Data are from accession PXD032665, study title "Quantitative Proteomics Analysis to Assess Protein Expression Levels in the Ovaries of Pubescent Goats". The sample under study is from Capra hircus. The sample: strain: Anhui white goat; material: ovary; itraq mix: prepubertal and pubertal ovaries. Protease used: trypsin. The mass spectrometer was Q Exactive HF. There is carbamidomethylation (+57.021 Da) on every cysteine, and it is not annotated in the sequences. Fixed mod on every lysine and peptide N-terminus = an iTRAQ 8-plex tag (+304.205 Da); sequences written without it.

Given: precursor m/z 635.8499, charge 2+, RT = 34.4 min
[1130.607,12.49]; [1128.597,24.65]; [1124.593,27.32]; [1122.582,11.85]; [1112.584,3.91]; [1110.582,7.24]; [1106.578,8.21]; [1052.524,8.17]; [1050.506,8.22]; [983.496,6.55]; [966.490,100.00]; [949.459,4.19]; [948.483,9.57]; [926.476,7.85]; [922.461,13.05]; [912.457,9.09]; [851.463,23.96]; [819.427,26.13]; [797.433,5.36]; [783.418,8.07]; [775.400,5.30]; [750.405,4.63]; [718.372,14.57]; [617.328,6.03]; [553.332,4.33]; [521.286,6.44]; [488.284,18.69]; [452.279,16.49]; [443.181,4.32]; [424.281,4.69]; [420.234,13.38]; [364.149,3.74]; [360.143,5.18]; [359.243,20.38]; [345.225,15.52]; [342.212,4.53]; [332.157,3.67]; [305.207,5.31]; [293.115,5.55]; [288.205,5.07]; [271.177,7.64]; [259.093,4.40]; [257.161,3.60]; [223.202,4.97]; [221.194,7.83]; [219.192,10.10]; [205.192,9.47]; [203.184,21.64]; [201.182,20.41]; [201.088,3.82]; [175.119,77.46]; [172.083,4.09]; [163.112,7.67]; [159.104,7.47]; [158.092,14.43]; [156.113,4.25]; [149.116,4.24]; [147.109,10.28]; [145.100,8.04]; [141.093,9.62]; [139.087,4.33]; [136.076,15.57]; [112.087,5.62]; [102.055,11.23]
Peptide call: FTTEEALR, 0.99
Chemical formula: C49[13C]7H91N14[15N]O18
Precursor error: -1.5 ppm
Share of listed intensity explained: 34%
Bond coverage: 7 of 7
Neutral mass: 1269.685 Da
Order taken from the database: none
Annotated peaks: y(1) (175.119) | y(7) (819.427) | y(3) (359.243) | y(4) (488.284) | b(1) (452.279) | y(6) (718.372) | y(1)-NH3 (158.092) | E immonium (102.055) | b(5) (912.457) | b(4) (783.418) | y(2)-NH3 (271.177) | b(6) (983.496) | y(5) (617.328) | R-NH3 immonium (112.087) | internal-TEE (360.143) | y(2) (288.205) | a(1) (424.281) | y(3)-NH3 (342.212) | b(2) (553.332)